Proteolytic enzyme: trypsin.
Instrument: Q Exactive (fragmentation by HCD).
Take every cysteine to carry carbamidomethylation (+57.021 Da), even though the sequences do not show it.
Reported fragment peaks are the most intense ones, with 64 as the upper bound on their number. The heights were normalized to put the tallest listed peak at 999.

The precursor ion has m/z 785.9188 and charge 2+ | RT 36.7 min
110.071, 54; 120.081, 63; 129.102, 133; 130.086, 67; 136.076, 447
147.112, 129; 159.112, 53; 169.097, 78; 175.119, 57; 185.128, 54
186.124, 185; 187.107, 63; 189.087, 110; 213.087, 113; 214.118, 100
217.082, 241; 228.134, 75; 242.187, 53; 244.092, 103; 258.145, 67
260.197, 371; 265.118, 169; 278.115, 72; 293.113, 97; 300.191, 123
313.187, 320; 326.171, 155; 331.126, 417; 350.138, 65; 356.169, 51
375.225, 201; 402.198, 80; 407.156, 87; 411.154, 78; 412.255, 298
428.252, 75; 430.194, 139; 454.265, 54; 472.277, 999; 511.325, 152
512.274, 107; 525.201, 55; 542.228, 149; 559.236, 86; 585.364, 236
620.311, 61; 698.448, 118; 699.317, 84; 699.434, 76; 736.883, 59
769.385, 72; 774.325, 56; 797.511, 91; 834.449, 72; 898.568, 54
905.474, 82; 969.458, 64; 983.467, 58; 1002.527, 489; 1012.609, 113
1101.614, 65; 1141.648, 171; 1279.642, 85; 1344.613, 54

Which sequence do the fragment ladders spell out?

At charge 2+, a precursor m/z of 785.9188 gives a neutral mass of 1569.823 Da.

y series, C-terminal residue first, counted from water plus a proton (19.018):
y1 147.112: +128.094 = K
y2 260.197: +113.085 = L/I
y3 375.225: +115.028 = D
y4 472.277: +97.052 = P
y5 585.364: +113.087 = L/I
y6 698.448: +113.084 = L/I
y7 797.511: +99.063 = V
y8 898.568: +101.057 = T
y9 1012.609: +114.041 = N
y10 1141.648: +129.039 = E
Between the last y ion and the whole peptide (MH+): 429.18 = a stretch that the mass alone does not identify

b series (read from the N-terminus; start 1.007, a proton):
b2 217.082: +216.075 = a gap (could be D + T, or E + S, in either order)
b3 331.126: +114.044 = N
b4 430.194: +99.068 = V
b5 559.236: +129.042 = E
b7 774.325: +215.089 = a gap (could be N + T, or Q + S, in either order)

Combined: <gap 216.075>NVENTVLLPDLK. These steps give only the mass of each gap. Each L may be isoleucine.

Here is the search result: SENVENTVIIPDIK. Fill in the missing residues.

- SE: calculated 216.075, observed 216.075
The whole peptide comes to 1569.825 Da, against 1569.823 measured.

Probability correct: 99%
Ions assigned: y1-18 129.102, y1-17 130.086, y1 147.112, int NV-28 186.124, a2 189.087, int PD 213.087, int NV 214.118, b2 217.082, y2-18 242.187, int EN 244.092, y2 260.197, int IPD 326.171, b3 331.126, y3 375.225, a4 402.198, int NTVI 428.252, b4 430.194, y4-18 454.265, y4 472.277, b5 559.236, y5 585.364, y6 698.448, b7 774.325, y7 797.511, y8 898.568, b9-17 969.458, y9 1012.609, y10 1141.648
Probable second peptide in the scan: YEGGYPALTEVMNK/2 at m/z 786.37, with b2 293.113, b3 350.138, b4 407.156, y5 620.311, y8 905.474, y9 1002.527, y12 1279.642